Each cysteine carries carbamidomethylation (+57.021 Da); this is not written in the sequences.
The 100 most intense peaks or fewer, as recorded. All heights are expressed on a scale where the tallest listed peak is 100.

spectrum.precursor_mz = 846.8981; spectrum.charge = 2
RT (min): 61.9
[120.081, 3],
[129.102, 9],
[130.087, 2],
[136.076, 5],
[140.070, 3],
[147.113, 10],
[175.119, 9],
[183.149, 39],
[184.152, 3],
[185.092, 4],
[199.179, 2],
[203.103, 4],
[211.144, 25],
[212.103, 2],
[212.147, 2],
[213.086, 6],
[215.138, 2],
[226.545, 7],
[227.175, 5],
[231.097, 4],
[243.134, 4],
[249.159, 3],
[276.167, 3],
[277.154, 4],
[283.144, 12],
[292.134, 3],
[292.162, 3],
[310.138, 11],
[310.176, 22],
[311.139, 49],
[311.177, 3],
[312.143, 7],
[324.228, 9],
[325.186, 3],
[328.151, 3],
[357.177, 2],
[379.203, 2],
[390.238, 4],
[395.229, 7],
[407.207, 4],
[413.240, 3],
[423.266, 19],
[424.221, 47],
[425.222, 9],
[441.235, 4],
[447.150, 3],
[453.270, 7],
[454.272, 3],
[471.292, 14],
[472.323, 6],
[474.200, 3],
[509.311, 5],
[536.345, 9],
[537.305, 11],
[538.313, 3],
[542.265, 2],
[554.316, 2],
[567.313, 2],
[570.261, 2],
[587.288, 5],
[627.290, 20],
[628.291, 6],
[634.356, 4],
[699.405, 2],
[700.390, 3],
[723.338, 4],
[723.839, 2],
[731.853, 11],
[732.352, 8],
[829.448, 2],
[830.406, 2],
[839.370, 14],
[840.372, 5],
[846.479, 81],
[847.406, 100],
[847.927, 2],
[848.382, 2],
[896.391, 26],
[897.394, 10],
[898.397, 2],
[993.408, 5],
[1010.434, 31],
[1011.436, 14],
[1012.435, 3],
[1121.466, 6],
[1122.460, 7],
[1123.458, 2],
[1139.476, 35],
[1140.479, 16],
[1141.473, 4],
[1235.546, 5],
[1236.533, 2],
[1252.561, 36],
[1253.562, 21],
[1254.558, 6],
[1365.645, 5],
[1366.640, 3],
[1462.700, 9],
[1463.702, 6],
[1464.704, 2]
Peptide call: ETPILENGPDGYMTR [confident]
PTMs: none
Elemental formula: C72H113N19O26S
Precursor error: -0.5 ppm
Explained intensity: 41%
Backbone bonds with an ion: 11 of 14
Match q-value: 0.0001
Residues the ladder does not order: E1-T2, P9-D10, G11-Y12
Peak identities: 136.08 imm(Y); 175.12 y1; 203.10 a2; 213.09 b2-H2O; 231.10 b2; 276.17 y2; 310.14 b3-H2O; 324.23 int PIL; 328.15 b3; 357.18 int LEN; 407.21 y3; 413.24 a4; 441.24 b4; 453.27 int PILE; 454.27 int PILE isotope; 554.32 b5; 567.31 int PILEN; 627.29 y5; 628.29 y5 isotope; 723.34 y13-NH3^2+; 723.84 y13-NH3^2+ isotope; 731.85 y13^2+; 732.35 y13^2+ isotope; 839.37 y7; 840.37 y7 isotope; 896.39 y8; 897.39 y8 isotope; 898.40 y8 2nd isotope; 993.41 y9-NH3; 1010.43 y9; 1011.44 y9 isotope; 1012.44 y9 2nd isotope; 1121.47 y10-H2O; 1122.46 y10-NH3; 1123.46 y10-NH3 isotope; 1139.48 y10; 1140.48 y10 isotope; 1141.47 y10 2nd isotope; 1235.55 y11-NH3; 1252.56 y11; 1253.56 y11 isotope; 1254.56 y11 2nd isotope; 1365.65 y12; 1366.64 y12 isotope; 1462.70 y13; 1463.70 y13 isotope; 1464.70 y13 2nd isotope

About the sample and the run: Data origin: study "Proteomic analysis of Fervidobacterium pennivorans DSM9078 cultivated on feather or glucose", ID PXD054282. The sample is from Fervidobacterium pennivorans DSM 9078. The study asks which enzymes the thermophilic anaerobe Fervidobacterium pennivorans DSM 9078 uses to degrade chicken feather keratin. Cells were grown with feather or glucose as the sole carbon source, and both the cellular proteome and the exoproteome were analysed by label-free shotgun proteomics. Proteolytic enzyme: trypsin. Run on Orbitrap Exploris 480.